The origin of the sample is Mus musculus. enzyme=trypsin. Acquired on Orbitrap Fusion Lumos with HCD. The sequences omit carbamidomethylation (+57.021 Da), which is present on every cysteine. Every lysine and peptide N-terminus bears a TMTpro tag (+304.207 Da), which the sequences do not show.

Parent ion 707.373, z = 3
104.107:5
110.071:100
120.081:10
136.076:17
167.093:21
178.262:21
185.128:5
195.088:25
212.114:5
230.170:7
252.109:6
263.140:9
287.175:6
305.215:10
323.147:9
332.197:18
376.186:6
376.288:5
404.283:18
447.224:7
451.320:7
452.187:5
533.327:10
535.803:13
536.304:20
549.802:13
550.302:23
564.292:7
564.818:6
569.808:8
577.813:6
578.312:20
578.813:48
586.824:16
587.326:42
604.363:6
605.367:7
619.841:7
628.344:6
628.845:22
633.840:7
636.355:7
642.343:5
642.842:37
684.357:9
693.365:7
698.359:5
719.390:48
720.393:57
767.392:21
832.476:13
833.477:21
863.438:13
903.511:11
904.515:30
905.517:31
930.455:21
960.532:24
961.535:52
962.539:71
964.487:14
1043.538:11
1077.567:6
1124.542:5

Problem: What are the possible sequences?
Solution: ETTMYLITGLENFQR
Probability: 0.99

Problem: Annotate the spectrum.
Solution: 564.29 (y4), 863.44 (y7), 964.49 (y8), 1077.57 (y9), 636.36 (b3), 767.39 (b4), 930.46 (b5), 1043.54 (b6), 586.82 (y10-H2O++), 120.08 (imm F), 136.08 (imm Y), 305.22 (intact tag)

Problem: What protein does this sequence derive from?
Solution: Ubiquitin carboxyl-terminal hydrolase 25 (Usp25, P57080), residues 876 to 890.

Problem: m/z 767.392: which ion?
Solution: The ion at m/z 767.392 is b4, corresponding to the first 4 residues (ETTM), charge 1+.

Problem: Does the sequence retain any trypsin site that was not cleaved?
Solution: No site was missed.